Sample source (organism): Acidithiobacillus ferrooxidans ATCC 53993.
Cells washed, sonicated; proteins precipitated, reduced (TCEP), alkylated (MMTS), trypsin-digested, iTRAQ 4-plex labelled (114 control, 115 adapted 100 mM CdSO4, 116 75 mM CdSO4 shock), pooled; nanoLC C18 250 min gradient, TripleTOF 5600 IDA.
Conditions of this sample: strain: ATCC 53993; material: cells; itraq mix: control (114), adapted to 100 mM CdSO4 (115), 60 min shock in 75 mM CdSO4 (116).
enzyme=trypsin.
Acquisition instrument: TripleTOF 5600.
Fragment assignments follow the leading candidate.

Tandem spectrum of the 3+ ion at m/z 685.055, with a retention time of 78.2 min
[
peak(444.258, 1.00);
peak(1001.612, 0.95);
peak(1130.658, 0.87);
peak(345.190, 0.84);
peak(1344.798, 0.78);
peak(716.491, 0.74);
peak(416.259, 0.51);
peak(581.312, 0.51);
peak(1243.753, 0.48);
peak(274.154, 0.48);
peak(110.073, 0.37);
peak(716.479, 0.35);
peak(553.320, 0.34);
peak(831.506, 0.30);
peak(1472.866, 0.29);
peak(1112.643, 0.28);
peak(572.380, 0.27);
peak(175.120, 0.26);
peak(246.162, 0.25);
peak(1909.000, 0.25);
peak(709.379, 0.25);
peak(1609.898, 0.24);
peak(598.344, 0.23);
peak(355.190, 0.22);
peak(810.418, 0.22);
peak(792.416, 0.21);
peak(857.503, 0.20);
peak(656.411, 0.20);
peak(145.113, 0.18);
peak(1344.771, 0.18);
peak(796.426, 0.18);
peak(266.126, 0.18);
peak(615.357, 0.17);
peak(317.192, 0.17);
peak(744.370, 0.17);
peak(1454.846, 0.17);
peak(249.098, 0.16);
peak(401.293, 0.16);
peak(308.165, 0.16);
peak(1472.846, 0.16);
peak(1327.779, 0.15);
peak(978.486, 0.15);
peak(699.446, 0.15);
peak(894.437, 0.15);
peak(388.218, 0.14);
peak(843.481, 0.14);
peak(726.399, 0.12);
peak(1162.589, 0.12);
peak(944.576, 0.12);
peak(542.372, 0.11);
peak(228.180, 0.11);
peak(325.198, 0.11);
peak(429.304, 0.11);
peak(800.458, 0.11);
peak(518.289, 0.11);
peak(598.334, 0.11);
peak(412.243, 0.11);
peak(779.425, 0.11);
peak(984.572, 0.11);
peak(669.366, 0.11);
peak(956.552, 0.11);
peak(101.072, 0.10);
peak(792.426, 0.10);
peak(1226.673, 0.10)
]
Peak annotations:
- 175.120: y1 +R
- 716.491: y5
- 831.506: y6 +D
- 416.259: y6++
- 1001.612: y8 +GL
- 1130.658: y9 +E
- 1243.753: y10 +I
- 1344.798: y11 +T
- 1472.846: y12 +Q
- 274.154: b1 +(+144.10)-E
- 345.190: b2 +A
- 444.258: b3 +V
- 581.312: b4 +H
- 709.379: b5 +Q
- 355.190: b5++
- 810.418: b6 +T
- 1609.898: b12
- 1112.643: y9-H2O
- 1327.779: y11-NH3
- 1454.846: y12-H2O
- 792.416: b6-H2O
- 796.426: b12-H2O++
- 246.162: a1
- 317.192: a2
- 553.320: a4
- 266.126: internal HQ
- 101.072: immonium Q
- 110.073: immonium H
Best hit: (+144.10)-EAVHQTIEGLDK(+144.10)GVLR - firm
Elemental formula: C84[13C]6H153N25[15N]2O27
Monoisotopic mass: 2052.1571 Da
Bonds covered: 12 of 15
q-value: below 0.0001
From protein: 2,3,4,5-tetrahydropyridine-2,6-dicarboxylate N-succinyltransferase (dapD, A0A2W1K3Z8)
Residues: 30-45
Observed mass: 2052.143 Da
Residues the ladder does not order: G9-L10, G13-L15